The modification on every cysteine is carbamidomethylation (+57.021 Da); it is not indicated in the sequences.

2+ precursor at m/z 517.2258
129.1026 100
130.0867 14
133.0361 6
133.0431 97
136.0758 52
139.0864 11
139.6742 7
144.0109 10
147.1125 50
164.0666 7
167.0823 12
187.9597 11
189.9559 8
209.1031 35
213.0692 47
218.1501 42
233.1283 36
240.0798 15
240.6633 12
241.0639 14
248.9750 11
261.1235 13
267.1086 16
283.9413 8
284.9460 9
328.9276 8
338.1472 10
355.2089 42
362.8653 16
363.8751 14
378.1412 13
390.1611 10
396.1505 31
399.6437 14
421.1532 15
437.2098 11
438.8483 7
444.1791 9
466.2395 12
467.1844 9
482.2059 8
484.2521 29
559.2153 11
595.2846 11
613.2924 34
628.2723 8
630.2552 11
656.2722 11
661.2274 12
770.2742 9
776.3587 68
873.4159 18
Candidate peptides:
1. CPYEEHAK | 0.99
Elemental formula: C44H64N12O15S
Calculated monoisotopic mass: 1032.4335 Da
Precursor error: +3.4 ppm
Share of listed intensity explained: 75%
Precursor neutral mass: 1032.437 Da
Order not fixed by the main ion series: none
What each peak is:
* 129.1026 = y1-H2O
* 130.0867 = y1-NH3
* 133.0431 = a1
* 136.0758 = immonium Y
* 147.1125 = y1
* 209.1031 = int(HA)
* 218.1501 = y2
* 233.1283 = int(PY-CO)
* 240.0798 = b2-H2O
* 261.1235 = int(PY)
* 267.1086 = int(EH)
* 338.1472 = int(EHA)
* 355.2089 = y3
* 378.1412 = int(EEH-H2O)
* 396.1505 = int(EEH)
* 399.6437 = b6-H2O(2+)
* 421.1532 = b3
* 437.2098 = y7(2+)
* 444.1791 = b7(2+)
* 466.2395 = y4-H2O
* 484.2521 = y4
* 559.2153 = int(YEEH)
* 595.2846 = y5-H2O
* 613.2924 = y5
* 656.2722 = int(PYEEH)
* 661.2274 = b5-H2O
* 776.3587 = y6
* 873.4159 = y7

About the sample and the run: Peptides were generated by digestion with trypsin. The experiment used Q Exactive as its mass spectrometer.